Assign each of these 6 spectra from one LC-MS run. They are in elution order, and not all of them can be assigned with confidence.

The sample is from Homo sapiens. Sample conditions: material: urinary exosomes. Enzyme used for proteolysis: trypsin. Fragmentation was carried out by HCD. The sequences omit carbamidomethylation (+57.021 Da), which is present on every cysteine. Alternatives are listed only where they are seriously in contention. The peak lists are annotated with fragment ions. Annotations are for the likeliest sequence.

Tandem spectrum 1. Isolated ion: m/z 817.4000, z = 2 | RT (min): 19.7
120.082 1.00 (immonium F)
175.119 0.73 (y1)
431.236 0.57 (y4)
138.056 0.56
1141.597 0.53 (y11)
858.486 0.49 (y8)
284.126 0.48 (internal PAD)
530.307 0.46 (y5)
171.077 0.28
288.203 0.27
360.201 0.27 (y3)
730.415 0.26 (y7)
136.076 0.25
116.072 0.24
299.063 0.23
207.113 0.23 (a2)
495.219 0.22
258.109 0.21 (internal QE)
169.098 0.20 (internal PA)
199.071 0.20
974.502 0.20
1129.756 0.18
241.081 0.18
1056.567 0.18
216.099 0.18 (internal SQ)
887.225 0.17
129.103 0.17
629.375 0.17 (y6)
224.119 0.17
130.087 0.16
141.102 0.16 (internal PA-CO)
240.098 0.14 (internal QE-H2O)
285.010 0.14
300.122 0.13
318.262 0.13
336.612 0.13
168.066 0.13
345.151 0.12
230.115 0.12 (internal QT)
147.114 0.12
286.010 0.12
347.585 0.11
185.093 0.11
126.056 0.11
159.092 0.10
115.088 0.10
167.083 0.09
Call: FSQEPADQTVVAGQR isolated at M+1 (confidence 0.85); alternatively FSQ[+0.9840]EPADQTVVAGQR (confidence 0.05)
Either deamidation, or the instrument picked a heavier isotope.
Modified residues: none
Bond coverage: 8 of 14

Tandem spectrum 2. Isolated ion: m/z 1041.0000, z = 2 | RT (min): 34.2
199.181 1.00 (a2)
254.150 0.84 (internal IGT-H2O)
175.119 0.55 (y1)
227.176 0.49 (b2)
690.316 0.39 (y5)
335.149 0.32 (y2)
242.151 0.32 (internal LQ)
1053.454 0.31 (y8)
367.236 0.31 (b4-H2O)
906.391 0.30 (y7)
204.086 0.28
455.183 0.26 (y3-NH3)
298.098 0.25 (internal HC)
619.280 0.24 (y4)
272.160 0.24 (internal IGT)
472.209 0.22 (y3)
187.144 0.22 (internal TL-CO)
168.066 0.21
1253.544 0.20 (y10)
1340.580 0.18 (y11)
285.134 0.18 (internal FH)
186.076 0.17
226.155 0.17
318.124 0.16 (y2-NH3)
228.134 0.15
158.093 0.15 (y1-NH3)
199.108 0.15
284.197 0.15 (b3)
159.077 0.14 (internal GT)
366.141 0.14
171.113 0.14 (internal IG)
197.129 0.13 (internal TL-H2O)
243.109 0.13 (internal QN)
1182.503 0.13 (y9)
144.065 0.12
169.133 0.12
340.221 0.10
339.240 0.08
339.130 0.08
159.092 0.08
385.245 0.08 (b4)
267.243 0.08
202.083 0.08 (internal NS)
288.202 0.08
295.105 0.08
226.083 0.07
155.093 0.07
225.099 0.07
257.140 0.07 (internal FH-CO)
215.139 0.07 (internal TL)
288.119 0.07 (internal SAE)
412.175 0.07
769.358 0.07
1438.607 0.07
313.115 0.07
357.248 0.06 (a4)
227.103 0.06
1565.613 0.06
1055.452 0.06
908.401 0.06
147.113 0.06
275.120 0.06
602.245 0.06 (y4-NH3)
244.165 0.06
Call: IIGTLQNSAEFSEAFHCR isolated at M+1 (confidence 0.75); alternatively IIGTLQN[+0.9840]SAEFSEAFHCR (confidence 0.10); alternatively IIGTLQ[+0.9840]NSAEFSEAFHCR (confidence 0.05)

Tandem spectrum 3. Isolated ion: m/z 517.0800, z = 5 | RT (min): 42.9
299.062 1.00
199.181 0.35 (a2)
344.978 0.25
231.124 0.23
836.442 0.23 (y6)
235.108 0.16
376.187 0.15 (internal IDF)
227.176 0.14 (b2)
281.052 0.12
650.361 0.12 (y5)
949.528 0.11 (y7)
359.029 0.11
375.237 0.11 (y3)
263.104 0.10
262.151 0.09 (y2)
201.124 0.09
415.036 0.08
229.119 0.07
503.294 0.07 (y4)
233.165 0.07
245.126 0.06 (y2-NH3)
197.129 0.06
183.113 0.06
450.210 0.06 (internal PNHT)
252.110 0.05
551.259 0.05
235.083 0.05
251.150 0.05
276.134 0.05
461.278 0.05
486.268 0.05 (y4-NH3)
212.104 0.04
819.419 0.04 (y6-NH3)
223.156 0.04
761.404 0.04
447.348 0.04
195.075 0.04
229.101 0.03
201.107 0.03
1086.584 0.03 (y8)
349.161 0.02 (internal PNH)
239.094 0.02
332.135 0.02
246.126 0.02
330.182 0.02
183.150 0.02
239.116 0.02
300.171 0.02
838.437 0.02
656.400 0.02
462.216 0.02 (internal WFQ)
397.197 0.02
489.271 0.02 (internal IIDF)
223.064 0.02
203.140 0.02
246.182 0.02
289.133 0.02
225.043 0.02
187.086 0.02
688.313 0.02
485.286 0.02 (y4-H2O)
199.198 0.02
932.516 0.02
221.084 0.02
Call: LIIDFIPNHTSDKHIWFQLSR isolated at M+1 (confidence 0.55); alternatively LIIDFIPN[+0.9840]HTSDKHIWFQLSR (confidence 0.30)
Either deamidation, or the instrument picked a heavier isotope.

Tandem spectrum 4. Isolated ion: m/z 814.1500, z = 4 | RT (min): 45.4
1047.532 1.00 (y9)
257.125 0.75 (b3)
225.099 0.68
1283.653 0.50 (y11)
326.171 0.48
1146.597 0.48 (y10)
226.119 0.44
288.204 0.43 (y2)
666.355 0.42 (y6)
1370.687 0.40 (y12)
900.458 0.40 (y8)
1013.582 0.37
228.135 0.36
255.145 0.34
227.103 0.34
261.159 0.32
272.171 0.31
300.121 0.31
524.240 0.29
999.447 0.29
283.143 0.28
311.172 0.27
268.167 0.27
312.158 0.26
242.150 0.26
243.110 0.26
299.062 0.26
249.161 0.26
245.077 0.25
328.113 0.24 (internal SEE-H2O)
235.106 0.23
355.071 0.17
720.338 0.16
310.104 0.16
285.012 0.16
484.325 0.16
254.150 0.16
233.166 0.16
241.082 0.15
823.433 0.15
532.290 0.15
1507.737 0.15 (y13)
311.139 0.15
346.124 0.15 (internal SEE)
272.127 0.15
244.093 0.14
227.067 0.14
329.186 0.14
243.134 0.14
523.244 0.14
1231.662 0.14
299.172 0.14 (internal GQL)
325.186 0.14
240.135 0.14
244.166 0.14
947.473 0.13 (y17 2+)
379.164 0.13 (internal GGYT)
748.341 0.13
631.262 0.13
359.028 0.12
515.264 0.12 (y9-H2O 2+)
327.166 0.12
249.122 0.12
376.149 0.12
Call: AGQLTSEEDTLTLVTADHSHVFSFGGYTLR isolated at M+1 (confidence 0.90)
Modified residues: none
Bond coverage: 10 of 29

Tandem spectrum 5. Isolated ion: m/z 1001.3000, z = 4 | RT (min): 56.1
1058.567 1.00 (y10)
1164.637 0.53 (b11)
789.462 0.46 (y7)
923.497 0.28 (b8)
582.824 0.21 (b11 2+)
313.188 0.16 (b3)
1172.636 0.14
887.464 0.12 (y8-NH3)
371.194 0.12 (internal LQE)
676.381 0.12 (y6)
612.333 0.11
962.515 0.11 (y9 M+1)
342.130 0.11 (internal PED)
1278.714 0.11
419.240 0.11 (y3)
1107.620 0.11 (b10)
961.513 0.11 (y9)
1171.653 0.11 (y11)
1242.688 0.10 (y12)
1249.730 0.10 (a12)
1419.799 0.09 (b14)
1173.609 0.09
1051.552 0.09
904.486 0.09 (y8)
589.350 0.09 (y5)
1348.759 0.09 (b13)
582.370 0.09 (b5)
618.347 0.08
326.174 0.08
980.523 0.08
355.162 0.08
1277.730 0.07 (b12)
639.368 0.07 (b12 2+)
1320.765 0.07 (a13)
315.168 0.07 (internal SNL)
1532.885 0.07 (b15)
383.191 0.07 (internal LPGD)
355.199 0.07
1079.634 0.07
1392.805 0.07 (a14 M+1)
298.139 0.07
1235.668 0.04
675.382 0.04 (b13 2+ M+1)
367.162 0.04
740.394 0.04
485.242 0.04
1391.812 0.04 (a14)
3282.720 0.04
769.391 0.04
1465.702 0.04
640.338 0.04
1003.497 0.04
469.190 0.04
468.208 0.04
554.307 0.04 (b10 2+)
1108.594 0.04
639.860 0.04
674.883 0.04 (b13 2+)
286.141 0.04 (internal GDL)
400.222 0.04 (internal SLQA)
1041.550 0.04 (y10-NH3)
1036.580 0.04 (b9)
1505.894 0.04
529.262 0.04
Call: IAQLRPEDLAGLAALQELDVSNLSLQALPGDLSGLFPR isolated at M+1 (confidence 0.75); alternatively IAQLRPEDLAGLAALQELDVSN[+0.9840]LSLQALPGDLSGLFPR (confidence 0.05); alternatively anything else (confidence 0.20)

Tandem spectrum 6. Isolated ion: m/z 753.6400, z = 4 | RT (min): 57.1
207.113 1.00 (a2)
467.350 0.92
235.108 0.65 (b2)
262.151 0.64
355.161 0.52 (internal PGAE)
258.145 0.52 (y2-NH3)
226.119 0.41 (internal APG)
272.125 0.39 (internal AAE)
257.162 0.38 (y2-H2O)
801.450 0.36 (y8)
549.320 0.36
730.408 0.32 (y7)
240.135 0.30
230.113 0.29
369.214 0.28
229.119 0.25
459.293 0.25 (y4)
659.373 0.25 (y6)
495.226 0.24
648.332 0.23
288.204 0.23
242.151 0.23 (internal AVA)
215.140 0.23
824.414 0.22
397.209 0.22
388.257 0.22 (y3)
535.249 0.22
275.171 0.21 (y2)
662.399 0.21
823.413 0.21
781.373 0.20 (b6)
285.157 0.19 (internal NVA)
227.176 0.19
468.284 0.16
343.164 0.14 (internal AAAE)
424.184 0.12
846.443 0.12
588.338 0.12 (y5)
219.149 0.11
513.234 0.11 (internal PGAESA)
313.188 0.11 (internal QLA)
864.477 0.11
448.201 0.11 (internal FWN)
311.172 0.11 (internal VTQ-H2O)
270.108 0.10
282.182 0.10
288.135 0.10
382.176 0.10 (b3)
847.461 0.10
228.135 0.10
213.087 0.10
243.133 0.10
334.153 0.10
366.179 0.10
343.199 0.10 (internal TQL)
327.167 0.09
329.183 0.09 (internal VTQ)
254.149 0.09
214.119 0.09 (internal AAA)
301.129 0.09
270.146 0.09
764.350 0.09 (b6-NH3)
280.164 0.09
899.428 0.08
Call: SFFWNVAPGAESAVASFVTQLAAAEALQK isolated at M+1 (confidence 0.90)
Modified residues: none
Bond coverage: 10 of 28